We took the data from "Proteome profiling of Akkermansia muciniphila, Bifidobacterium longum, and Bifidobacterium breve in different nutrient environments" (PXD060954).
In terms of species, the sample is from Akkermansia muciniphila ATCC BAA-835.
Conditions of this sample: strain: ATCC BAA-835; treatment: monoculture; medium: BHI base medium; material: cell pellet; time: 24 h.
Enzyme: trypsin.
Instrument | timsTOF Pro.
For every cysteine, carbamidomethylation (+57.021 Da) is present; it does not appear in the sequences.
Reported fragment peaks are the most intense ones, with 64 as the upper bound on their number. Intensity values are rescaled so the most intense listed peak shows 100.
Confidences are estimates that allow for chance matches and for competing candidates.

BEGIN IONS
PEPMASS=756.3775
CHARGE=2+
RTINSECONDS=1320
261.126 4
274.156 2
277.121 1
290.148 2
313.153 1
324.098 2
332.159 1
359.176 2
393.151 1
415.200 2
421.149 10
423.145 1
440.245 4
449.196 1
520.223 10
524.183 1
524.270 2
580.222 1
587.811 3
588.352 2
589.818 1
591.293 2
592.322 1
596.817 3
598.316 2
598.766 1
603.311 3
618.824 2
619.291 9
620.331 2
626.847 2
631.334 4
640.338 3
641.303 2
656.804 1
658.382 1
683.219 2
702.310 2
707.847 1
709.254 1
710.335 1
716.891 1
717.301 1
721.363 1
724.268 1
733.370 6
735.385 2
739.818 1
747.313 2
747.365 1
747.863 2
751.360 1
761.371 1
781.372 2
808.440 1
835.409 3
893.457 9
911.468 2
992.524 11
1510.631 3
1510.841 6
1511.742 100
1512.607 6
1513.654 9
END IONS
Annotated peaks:
ion	m/z
y7	893.46
y8 +V	992.52
y11 2+ +YCV	707.85
b2 +PY	261.13
b3 +C	421.15
b4 +V	520.22
b5 +V	619.29
a5	591.29
precursor-H2O 2+	747.37
precursor-NH3 2+	747.86
precursor	1511.74
internal-CVV	359.18
Putative IDs:
  PYCVVLFDEIEK (tentative)
Precursor neutral mass: 1510.740 Da